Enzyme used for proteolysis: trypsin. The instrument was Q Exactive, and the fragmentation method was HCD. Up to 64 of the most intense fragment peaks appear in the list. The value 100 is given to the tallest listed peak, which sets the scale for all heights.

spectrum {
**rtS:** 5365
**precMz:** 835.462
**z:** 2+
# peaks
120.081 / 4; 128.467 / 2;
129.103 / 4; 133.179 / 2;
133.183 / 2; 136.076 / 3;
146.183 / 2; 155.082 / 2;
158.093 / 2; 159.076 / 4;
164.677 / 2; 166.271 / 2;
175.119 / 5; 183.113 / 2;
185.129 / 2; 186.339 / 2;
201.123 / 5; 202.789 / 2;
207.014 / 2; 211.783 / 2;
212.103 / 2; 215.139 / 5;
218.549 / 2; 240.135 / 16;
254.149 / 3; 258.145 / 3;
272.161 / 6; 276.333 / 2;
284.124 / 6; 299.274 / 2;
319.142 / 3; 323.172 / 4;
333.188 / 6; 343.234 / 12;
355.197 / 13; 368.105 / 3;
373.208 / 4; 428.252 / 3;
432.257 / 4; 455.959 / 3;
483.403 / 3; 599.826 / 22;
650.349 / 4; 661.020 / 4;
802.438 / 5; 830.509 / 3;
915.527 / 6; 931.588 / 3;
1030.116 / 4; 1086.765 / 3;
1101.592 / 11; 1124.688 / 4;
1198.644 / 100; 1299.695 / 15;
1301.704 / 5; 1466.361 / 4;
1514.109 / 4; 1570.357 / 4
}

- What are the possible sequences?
  VTGLTPGELEQLVTGR
Probability correct: 0.99

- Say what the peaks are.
  155.082 [internal PG], 158.093 [y1-NH3], 159.076 [internal TG], 175.119 [y1], 183.113 [b2-H2O], 201.123 [b2], 215.139 [internal LT], 240.135 [b3-H2O], 254.149 [internal TGL-H2O], 258.145 [b3], 272.161 [internal TGL], 284.124 [internal PGE], 333.188 [y3], 373.208 [internal TGLT], 432.257 [y4], 599.826 [y11++], 650.349 [y12++], 802.438 [y7], 915.527 [y8], 1101.592 [y10], 1198.644 [y11], 1299.695 [y12]

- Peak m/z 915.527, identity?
  m/z 915.527 is y8: the last 8 residues (LEQLVTGR), charge 1+.